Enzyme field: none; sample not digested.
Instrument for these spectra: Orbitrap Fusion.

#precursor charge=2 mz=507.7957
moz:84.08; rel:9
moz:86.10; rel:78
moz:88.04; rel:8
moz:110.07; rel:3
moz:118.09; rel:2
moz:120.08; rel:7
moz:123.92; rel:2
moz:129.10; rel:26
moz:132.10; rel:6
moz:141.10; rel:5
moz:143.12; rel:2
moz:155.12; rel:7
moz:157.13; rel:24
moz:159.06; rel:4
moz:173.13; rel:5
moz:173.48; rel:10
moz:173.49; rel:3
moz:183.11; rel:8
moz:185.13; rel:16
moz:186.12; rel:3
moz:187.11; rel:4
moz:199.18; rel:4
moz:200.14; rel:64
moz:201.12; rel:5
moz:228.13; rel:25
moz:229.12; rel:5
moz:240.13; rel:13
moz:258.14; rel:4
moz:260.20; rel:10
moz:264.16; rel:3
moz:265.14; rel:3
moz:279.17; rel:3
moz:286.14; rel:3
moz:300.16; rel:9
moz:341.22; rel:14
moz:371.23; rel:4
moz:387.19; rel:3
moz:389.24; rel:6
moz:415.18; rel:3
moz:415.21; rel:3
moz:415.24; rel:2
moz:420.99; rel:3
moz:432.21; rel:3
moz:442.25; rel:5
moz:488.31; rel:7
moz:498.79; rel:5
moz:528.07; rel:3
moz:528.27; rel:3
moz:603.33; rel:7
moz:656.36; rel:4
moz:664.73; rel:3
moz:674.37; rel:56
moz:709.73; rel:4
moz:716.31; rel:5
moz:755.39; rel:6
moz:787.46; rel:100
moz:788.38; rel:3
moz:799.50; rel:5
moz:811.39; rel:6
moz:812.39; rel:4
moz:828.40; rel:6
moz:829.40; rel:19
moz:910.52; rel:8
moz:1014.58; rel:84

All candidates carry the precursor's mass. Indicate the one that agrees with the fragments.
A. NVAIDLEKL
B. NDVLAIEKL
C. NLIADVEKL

Answer: C
b and y ions matched in the spectrum: 5 for A, 5 for B and 11 for C.

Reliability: almost certain, 99%
Peak identities: 787.46 = y7, 1014.58 = prec, 86.10 = L/I immonium, 200.14 = a2, 674.37 = y6, 228.13 = b2, 157.13 = int. IA-CO, 185.13 = int. IA, 341.22 = b3, 240.13 = int. EK-H2O, 260.20 = y2, 84.08 = K-NH3 immonium, 300.16 = int. IAD, 88.04 = D immonium, 603.33 = y5, 488.31 = y4, 755.39 = b7, 389.24 = y3, 132.10 = y1, 229.12 = int. VE, 498.79 = prec-H2O++, 442.25 = b8++, 201.12 = int. VE-CO, 258.14 = int. EK, 656.36 = y6-H2O, 371.23 = y3-H2O, 286.14 = int. ADV, 415.18 = int. ADVE